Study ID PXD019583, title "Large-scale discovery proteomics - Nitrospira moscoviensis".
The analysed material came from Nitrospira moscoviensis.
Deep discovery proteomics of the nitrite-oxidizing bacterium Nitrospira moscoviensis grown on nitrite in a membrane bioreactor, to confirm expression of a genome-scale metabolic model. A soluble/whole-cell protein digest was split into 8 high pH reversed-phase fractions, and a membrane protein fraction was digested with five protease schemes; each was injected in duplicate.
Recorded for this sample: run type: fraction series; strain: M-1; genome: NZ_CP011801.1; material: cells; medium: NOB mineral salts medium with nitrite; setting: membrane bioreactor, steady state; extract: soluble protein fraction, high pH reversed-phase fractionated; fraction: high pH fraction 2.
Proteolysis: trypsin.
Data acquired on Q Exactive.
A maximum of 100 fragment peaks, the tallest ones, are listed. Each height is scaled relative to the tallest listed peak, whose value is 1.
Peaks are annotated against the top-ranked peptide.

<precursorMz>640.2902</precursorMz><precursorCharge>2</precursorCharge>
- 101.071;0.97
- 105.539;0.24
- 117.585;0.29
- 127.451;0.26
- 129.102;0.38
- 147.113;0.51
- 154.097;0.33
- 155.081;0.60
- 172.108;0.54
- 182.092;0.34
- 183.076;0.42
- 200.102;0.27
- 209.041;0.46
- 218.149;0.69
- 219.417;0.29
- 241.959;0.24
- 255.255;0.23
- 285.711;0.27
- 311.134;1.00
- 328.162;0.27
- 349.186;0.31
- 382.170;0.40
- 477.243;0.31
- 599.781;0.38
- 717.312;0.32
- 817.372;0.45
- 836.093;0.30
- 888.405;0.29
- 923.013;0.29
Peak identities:
- a1, 101.071
- y1-H2O, 129.102
- y1, 147.113
- a2, 172.108
- b2-H2O, 182.092
- b2-NH3, 183.076
- b2, 200.102
- y2, 218.149
- b3-NH3, 311.134
- b3, 328.162
- y3, 349.186
- b4-NH3, 382.170
- y4, 477.243
- y6-NH3, 717.312
Candidates:
* QAQAM[+15.9949]QEQMAK: secure, 99%
Molecular formula: C50H86N16O19S2 | Monoisotopic mass: 1278.5697 Da | Matched intensity: 58% | Bond coverage: 6 of 10 | Source protein: Nucleoid-associated protein NITMOv2_0205 (ybaB, A0A0K2G6T8) | Residues: 14-24